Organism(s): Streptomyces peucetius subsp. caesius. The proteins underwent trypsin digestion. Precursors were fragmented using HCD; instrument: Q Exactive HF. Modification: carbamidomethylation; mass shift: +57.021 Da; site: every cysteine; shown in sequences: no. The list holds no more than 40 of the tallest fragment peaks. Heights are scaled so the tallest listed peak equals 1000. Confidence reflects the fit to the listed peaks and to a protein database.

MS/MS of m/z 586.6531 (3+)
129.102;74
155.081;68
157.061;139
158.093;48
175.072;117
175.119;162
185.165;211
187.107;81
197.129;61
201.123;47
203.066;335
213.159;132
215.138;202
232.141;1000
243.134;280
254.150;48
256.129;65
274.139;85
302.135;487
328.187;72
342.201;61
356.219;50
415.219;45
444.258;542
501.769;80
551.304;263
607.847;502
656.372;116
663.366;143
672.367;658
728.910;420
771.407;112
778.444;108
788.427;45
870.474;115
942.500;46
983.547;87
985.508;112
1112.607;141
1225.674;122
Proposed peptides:
1. SDVLELVDVSVVRDGR	99%
Elemental formula: C74H128N22O27
Monoisotopic mass: 1756.9319 Da
Mass error: +3.1 ppm
Explained intensity: 83%
Source protein: ABC transporter ATP-binding protein (OGH68_07805, A0ABY6I341)
Location: 2-17
Order not shown by the fragments: S1-D2, V9-D14
Peak assignments: y1-NH3 = 158.093; a2 = 175.072; y1 = 175.119; internal VL-CO = 185.165; internal VS = 187.107; b2 = 203.066; internal VL = 213.159; y2 = 232.141; y4-H2O++ = 243.134; a3 = 274.139; b3 = 302.135; internal DVL = 328.187; y6-H2O++ = 342.201; internal LEL = 356.219; b4 = 415.219; y8++ = 444.258; y9++ = 501.769; y10++ = 551.304; y11++ = 607.847; y12-H2O++ = 663.366; y12++ = 672.367; y13++ = 728.910; y7-NH3 = 771.407; y14++ = 778.444; y8-NH3 = 870.474; y9-NH3 = 985.508